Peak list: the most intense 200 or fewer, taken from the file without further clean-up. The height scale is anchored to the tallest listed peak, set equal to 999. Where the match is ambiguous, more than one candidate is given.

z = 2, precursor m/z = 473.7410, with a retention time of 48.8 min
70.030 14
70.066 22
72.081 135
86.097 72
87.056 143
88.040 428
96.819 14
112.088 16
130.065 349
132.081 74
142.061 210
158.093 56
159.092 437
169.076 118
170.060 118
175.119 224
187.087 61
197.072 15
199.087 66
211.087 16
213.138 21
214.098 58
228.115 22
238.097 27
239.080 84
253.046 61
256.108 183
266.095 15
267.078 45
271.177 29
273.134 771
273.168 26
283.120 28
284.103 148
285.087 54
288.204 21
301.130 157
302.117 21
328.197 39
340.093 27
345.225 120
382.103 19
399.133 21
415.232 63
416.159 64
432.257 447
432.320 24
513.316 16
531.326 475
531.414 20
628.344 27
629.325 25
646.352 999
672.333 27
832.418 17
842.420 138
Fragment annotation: 175.119 -> y1 +R, 288.204 -> y2 +L, 345.225 -> y3 +G, 432.257 -> y4 +S, 531.326 -> y5 +V, 646.352 -> y6 +D, 301.130 -> b2 +NW, 416.159 -> b3 +D, 158.093 -> y1-NH3, 271.177 -> y2-NH3, 328.197 -> y3-NH3, 415.232 -> y4-NH3, 513.316 -> y5-H2O, 628.344 -> y6-H2O, 629.325 -> y6-NH3, 283.120 -> b2-H2O, 284.103 -> b2-NH3, 399.133 -> b3-NH3, 87.056 -> a1, 273.134 -> a2, 72.081 -> immonium V, 86.097 -> immonium L/I, 88.040 -> immonium D, 112.088 -> immonium R-NH3, 159.092 -> immonium W
Proposed peptide: NWDVSGLR
Reliability: confident
Could also be: -
PTMs: none | Calculated mass: 945.4668 Da | Intensity explained: 72% | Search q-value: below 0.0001 | Measured neutral mass: 945.467 Da | Residues the ladder does not order: N1-W2

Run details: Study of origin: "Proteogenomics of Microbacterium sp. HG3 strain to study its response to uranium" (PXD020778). Species sampled: Microbacterium sp. Recorded for this sample: strain: HG3. Proteins were subjected to digestion with trypsin. What were the spectra measured on? Q Exactive HF.